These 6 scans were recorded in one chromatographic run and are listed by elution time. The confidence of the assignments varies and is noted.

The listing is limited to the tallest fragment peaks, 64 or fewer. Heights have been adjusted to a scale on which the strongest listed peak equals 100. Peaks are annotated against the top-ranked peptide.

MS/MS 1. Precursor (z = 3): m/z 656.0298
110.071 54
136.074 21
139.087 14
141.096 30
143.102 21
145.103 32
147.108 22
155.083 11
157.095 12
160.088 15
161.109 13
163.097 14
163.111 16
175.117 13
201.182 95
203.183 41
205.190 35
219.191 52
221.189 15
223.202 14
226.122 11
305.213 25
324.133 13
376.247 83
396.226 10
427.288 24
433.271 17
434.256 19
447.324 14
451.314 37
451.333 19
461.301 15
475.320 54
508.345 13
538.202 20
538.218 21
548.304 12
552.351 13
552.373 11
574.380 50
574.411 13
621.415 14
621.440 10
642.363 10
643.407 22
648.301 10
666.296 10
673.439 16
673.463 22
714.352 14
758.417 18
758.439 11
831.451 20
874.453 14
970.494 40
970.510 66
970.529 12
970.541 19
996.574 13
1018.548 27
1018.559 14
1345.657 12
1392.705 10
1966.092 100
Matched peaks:
* 451.314 = y1 +K(itraq8)
* 508.345 = y2 +G
* 621.415 = y3 +L
* 970.510 = y6 +PD(na)D
* 1392.705 = y10
* 376.247 = b1 +(itraq8)-A
* 475.320 = b2 +V
* 574.380 = b3 +V
* 673.463 = b4 +V
* 996.574 = b7 +HAD
* 1345.657 = b10 +PD(na)D
* 447.324 = a2
* 110.071 = immonium H
* 305.213 = cleaved tag
Rank 1: (itraq8)-AVVVHADPDDLGK(itraq8), carrying a sodium ion in place of a proton (+21.982 Da) at an undetermined site - strong

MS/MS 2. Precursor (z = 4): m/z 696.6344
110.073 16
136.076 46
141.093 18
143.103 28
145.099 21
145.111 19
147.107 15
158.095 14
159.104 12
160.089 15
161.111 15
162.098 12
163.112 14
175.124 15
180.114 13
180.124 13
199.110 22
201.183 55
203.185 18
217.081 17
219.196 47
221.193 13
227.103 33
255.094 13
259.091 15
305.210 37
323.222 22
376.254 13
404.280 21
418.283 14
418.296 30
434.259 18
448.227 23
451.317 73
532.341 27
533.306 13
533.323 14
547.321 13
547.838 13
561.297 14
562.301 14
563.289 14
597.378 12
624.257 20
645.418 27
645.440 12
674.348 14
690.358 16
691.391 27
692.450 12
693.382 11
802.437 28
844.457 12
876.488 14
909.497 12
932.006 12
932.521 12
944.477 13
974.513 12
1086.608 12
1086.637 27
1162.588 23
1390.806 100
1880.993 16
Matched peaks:
* 561.297 = y5
* 802.437 = y7 +LQ
* 434.259 = b1 +(itraq8)-E
* 563.289 = b2 +E
* 547.838 = b4(2+) +VK(itraq8)
* 597.378 = b5(2+) +V
* 1880.993 = b11
* 158.095 = y1-NH3
* 932.006 = b11-H2O(2+)
* 305.210 = cleaved tag
* 562.301 = y5 M+1
Rank 1: (itraq8)-EEVK(itraq8)VEIEDNSVLQISGER via the M+2 peak - weak / (itraq8)-EEVK(itraq8)VEIEDN(deam)SVLQISGER via the M+1 peak - very weak
Deamidation and a 13C precursor both add about 1 Da.

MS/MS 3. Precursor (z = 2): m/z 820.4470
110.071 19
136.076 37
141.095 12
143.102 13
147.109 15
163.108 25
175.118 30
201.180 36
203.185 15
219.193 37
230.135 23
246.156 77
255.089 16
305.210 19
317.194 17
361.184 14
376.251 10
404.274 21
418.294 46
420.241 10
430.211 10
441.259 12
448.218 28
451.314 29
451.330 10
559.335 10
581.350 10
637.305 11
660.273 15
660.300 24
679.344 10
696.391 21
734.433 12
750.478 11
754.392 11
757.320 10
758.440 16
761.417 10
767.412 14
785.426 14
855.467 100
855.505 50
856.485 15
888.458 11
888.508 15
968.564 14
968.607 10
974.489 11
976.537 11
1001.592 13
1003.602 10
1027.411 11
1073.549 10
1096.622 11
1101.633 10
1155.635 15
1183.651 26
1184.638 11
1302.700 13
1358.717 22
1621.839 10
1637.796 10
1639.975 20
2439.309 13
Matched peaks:
* 175.118 = y1 +R
* 855.467 = y7
* 968.564 = y8 +L
* 1096.622 = y9 +Q
* 1183.651 = y10 +S
* 785.426 = b8
* 761.417 = y14-NH3(2+)
* 767.412 = b8-H2O
Rank 1: TAGNLSQLPPFELPR - moderate

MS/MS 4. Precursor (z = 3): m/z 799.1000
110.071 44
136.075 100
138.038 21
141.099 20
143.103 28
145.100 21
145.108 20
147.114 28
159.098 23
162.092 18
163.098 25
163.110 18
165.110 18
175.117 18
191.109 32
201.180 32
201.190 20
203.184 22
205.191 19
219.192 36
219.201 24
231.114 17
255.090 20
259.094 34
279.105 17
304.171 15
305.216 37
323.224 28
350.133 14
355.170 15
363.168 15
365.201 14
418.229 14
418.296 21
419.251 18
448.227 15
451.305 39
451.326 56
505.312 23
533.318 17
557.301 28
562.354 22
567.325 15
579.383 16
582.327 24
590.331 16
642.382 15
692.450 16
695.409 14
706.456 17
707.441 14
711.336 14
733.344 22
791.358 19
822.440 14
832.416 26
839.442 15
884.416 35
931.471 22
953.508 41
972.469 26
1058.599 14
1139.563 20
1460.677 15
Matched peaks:
* 451.326 = y1 +K(itraq8)
* 579.383 = y2 +Q
* 692.450 = y3 +L
* 533.318 = y6(2+) +MLE
* 822.440 = y11(2+)
* 419.251 = b1 +(itraq8)-N
* 582.327 = b2 +Y
* 695.409 = b3 +L
* 953.508 = b6 +GNS
* 562.354 = y2-NH3
* 448.227 = int YLGN
* 136.075 = immonium Y
* 305.216 = cleaved tag
Rank 1: (itraq8)-NYLGNSYVN(deam)MLELQK(itraq8) - moderate / (itraq8)-NYLGNSYVNMLELQK(itraq8) via the M+1 peak - very weak
Deamidation and a 13C precursor both add about 1 Da.

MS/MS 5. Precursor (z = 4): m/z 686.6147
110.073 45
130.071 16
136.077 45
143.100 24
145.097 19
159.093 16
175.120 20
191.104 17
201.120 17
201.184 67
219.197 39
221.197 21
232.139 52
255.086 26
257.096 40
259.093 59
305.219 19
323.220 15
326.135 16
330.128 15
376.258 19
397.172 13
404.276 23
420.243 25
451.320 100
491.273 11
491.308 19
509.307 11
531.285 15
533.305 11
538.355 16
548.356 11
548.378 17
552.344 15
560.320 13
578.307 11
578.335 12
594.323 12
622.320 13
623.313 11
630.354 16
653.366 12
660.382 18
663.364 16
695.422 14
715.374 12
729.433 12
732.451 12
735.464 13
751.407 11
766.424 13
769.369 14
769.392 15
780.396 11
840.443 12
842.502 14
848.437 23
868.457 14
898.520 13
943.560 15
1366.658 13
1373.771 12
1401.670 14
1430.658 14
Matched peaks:
* 175.120 = y1 +R
* 232.139 = y2 +G
* 420.243 = b1 +(itraq8)-N(deam)
* 491.273 = b2 +A
* 622.320 = b3 +M
* 769.392 = b4 +F
* 868.457 = b5 +V
* 1366.658 = b9
* 594.323 = a3
* 110.073 = immonium H
* 136.077 = immonium Y
Rank 1: (itraq8)-N(deam)AMFVPHYTLNAHTIVVALNGR - very weak / (itraq8)-NAMFVPHYTLNAHTIVVALN(deam)GR - very weak
The doubt is over which residue is modified.

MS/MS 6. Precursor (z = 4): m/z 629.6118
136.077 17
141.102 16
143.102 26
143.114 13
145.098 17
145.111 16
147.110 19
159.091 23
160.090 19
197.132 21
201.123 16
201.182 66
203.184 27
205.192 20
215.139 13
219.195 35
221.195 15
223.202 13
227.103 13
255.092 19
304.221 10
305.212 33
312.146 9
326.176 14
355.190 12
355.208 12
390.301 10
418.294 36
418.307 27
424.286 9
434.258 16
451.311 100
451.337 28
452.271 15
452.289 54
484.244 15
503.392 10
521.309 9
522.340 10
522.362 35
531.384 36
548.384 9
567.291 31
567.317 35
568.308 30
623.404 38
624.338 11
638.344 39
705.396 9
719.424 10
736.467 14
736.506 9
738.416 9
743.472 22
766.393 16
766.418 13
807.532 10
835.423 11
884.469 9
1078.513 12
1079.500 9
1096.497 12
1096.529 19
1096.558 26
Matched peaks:
* 451.311 = y1 +K(itraq8)
* 522.362 = y2 +A
* 623.404 = y3 +T
* 452.289 = b1 +(itraq8)-F
* 567.317 = b2 +N(deam)
* 638.344 = b3 +A
* 766.393 = b4 +Q
* 1096.529 = b7 +SNE
* 835.423 = b5-H2O
* 1078.513 = b7-H2O
* 1079.500 = b7-NH3
* 424.286 = a1
* 738.416 = a4
* 305.212 = cleaved tag
Rank 1: (itraq8)-FN(deam)AQSNELSAITVVLTAK(itraq8) - strong
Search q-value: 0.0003

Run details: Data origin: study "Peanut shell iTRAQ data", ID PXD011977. The origin of the sample is Arachis hypogaea. The sample: run type: fraction series; material: shell; extract: high-pH reversed-phase peptide fraction; itraq channels: mixed treatment conditions. Digestion enzyme: trypsin. Analysis was carried out on TripleTOF 5600.